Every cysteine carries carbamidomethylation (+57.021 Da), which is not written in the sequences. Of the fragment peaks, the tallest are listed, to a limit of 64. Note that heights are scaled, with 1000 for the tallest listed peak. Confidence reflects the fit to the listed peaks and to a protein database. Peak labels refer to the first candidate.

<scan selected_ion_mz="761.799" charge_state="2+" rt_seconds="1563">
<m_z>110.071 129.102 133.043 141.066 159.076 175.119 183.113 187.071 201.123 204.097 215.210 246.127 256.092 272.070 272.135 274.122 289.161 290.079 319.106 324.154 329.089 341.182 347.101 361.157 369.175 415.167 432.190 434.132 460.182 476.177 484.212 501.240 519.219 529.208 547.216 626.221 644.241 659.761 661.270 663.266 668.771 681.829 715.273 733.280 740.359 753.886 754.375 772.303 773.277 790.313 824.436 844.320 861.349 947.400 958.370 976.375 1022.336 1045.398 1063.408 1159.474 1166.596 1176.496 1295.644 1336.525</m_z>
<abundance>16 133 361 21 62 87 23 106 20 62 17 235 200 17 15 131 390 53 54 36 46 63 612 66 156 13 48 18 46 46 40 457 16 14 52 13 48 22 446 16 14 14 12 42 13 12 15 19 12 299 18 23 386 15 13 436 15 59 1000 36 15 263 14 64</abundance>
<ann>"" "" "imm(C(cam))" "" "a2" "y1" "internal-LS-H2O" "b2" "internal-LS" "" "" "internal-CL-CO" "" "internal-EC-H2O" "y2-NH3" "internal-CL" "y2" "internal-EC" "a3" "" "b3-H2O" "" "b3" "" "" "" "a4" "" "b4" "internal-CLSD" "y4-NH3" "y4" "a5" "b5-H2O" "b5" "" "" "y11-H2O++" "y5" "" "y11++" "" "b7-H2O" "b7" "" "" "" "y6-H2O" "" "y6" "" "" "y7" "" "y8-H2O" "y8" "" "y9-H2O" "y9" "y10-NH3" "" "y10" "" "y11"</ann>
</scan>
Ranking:
1. GECLSDAECPDNR (0.99)
Modifications: only the fixed ones
Elemental formula: C57H91N19O26S2
Calculated monoisotopic mass: 1521.5824 Da
Intensity explained: 85%
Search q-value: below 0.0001
Order not shown by the fragments: G1-E2, P10-D11

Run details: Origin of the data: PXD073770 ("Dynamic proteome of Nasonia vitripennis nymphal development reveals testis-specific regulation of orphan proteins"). The sample was sourced from Nasonia vitripennis. The protein sample was treated with trypsin for digestion. Data were collected on Q Exactive HF.